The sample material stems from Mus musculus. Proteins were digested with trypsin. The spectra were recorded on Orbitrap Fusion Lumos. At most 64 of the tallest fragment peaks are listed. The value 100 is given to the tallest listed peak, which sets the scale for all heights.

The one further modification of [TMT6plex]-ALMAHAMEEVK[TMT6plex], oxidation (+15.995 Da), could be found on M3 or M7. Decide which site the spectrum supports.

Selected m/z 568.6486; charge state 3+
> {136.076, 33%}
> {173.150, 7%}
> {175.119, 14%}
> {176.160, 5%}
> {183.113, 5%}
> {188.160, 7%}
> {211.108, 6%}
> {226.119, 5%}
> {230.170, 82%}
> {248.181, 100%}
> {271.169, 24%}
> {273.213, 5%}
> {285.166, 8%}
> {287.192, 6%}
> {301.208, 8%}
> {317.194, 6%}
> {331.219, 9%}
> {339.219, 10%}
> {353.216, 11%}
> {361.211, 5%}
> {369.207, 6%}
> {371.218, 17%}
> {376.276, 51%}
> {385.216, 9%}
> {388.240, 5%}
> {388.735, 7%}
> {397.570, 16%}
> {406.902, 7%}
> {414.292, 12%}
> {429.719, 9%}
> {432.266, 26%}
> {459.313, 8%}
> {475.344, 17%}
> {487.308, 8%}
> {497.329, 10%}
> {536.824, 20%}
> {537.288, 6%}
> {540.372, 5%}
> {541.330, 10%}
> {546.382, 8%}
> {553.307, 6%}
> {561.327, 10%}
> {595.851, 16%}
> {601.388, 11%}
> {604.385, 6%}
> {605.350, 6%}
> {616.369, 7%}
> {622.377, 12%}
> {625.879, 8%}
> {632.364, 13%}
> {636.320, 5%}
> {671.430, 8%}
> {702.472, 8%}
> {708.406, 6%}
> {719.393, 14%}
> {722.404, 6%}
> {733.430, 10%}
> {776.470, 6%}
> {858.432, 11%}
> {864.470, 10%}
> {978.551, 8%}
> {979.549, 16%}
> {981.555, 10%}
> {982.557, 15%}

So it is M3: [TMT6plex]-ALM[Oxidation]AHAMEEVK[TMT6plex]. Take b3 at 561.327, b4 at 632.364 and y5 at 864.470: this evidence fits M3 and not M7.

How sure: confident
Ion assignments: 230.170 tag ion; 376.276 y1; 475.344 y2; 632.364 b4; 414.292 b2; 561.327 b3; 497.329 b3-CH4SO; 733.430 y4; 864.470 y5; 385.216 b5 2+; 301.208 b1; 604.385 y3; 273.213 a1